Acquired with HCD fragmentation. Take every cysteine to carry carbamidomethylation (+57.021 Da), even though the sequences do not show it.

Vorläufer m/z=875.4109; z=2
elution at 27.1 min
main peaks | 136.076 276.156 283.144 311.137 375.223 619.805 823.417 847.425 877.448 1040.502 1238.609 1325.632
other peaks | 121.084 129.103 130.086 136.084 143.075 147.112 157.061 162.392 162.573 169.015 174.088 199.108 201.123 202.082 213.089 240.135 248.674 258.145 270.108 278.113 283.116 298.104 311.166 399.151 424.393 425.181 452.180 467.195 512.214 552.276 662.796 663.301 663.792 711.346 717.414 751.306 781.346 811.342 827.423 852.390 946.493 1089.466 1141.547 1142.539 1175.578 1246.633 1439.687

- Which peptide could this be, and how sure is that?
  FYNSPTYCQTIVEK - 0.99

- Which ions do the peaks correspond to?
  y(1) +K at 147.112; y(2) +E at 276.156; y(3) +V at 375.223; y(6) +QTI at 717.414; y(7) +C at 877.448; y(8) +Y at 1040.502; y(9) +T at 1141.547; y(10) +P at 1238.609; y(10) 2+ at 619.805; y(11) +S at 1325.632; y(12) +N at 1439.687; b(2) +FY at 311.137; b(3) +N at 425.181; b(4) +S at 512.214; y(1)-H2O at 129.103; y(1)-NH3 at 130.086; y(2)-H2O at 258.145; y(12)-H2O 2+ at 711.346; a(2) at 283.144; int NS-CO at 174.088; int PT at 199.108; int NS at 202.082; int YN at 278.113; int PTYCQT at 751.306; Imm-Y at 136.076

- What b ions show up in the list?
  b2, b3 and b4.